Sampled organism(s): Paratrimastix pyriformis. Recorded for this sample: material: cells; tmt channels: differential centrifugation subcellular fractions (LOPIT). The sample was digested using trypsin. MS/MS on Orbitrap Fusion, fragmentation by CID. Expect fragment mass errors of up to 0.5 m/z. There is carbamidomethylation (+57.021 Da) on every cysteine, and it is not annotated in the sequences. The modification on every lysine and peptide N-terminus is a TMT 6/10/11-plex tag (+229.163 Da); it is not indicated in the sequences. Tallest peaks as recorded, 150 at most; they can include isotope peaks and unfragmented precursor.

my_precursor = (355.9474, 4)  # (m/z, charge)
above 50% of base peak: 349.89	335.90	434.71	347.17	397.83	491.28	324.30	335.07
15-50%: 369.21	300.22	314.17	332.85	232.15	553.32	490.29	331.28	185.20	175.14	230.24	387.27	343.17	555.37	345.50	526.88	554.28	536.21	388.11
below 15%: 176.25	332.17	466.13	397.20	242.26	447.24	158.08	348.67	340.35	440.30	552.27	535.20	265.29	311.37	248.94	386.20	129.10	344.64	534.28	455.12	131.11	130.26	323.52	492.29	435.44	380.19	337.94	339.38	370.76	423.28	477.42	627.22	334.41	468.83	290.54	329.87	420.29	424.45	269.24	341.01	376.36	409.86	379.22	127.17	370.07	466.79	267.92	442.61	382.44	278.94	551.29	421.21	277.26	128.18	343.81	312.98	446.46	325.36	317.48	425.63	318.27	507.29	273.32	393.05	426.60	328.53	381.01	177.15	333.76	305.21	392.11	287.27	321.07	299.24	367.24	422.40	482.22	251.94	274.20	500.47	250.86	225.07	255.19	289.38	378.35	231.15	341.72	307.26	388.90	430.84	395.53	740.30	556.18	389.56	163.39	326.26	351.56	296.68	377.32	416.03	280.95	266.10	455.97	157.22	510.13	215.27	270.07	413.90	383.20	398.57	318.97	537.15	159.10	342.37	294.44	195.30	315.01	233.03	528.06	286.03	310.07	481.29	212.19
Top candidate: EMHLQLAHGR
Chance of being right: 99%
Mass error: -0.2 ppm; Protein: GPI transamidase component PIG-T (PAPYR_3965, A0ABQ8UN67); Protein's organism: Paratrimastix pyriformis; Neutral mass: 1419.760 Da; Order not fixed by the main ion series: E1-M2
Marked peaks: b5(2+) (434.71) | y7(2+) (397.83) | b6(2+) (491.28) | y3 (369.21) | b3(2+) (314.17) | y2 (232.15) | y5 (553.32) | b2 (490.29) | a1 (331.28) | y3(2+) or y5(3+) (185.20) | y1 (175.14) | b7(2+) (526.88) | y5 isotope (554.28) | y1-NH3 (158.08) | y4 (440.30) | b4(2+) (370.76) | b3 (627.22) | y3 isotope (370.07)